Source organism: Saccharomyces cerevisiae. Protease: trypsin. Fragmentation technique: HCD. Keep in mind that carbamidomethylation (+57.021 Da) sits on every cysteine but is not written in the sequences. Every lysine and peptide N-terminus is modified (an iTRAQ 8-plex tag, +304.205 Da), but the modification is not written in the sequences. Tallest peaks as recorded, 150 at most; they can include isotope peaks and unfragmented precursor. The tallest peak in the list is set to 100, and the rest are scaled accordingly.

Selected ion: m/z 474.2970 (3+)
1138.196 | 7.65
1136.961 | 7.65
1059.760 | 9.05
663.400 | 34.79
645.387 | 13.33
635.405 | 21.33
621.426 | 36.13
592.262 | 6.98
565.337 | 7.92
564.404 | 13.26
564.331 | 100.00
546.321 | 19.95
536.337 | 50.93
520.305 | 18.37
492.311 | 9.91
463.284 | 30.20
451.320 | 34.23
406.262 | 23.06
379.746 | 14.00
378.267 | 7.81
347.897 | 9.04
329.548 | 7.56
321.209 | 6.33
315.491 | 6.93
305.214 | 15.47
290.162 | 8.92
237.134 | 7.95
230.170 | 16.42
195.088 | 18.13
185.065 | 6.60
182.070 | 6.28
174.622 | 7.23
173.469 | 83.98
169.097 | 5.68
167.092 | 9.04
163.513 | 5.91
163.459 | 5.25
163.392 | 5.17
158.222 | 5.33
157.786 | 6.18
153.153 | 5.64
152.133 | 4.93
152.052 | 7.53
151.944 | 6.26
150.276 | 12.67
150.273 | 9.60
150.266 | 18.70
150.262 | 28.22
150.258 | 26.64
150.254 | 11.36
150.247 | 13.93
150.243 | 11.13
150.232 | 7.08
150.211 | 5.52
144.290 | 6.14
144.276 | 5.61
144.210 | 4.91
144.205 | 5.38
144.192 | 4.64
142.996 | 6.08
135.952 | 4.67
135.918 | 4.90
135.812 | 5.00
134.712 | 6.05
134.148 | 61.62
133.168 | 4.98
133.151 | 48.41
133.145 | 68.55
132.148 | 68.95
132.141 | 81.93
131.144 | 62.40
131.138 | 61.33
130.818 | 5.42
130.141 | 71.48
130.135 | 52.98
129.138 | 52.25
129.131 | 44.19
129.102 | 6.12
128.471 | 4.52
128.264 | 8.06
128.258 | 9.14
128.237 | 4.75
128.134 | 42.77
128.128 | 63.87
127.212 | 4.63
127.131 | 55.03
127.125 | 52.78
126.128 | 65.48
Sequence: TGTVHGLK 99%
Modifications: only the fixed ones
Theoretical neutral mass: 1419.8659 Da
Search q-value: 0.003
Protein match: Phosphoribosylaminoimidazole-succinocarboxamide synthase (ADE1, P27616)
Species: Saccharomyces cerevisiae
Measured neutral mass: 1419.869 Da
Peak annotations:
tag ion: 305.214
a1: 378.267
y4 2+: 379.746
b1: 406.262
y1: 451.320
b2: 463.284
a3: 536.337
b3-H2O: 546.321
b3: 564.331
y2: 564.404
b3 M+1: 565.337
y3: 621.426
a4: 635.405
b4-H2O: 645.387
b4: 663.400